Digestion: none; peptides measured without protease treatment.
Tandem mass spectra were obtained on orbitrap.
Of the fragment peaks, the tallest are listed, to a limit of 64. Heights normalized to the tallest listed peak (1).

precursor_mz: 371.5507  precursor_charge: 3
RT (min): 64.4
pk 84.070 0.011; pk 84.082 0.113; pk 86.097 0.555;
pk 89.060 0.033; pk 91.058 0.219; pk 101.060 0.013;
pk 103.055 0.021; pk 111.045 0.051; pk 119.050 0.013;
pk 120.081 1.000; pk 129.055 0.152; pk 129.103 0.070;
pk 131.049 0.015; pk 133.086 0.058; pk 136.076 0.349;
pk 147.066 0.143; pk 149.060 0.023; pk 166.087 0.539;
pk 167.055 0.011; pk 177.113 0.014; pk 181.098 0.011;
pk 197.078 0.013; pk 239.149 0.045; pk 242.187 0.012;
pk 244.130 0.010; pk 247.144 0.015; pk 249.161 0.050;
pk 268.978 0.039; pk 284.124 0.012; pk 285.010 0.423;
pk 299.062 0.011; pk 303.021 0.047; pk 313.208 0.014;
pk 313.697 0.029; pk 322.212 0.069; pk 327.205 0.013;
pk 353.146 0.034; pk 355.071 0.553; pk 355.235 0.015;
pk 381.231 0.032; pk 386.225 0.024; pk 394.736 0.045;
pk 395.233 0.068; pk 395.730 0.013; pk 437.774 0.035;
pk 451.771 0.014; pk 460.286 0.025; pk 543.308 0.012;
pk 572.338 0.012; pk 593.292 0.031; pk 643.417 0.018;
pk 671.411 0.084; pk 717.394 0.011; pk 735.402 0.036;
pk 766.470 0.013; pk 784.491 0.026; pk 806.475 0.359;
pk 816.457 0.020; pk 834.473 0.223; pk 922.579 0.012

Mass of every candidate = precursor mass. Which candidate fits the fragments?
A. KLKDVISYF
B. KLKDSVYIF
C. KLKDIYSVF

Answer: B (KLKDSVYIF).

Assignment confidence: 98%
Ion assignments:
84.082	immonium K-NH3
86.097	immonium L/I
120.081	immonium F
136.076	immonium Y
166.087	y1
242.187	b2
244.130	int KD
327.205	b6-H2O++
572.338	b5
643.417	a6
671.411	b6
806.475	a7
816.457	b7-H2O
834.473	b7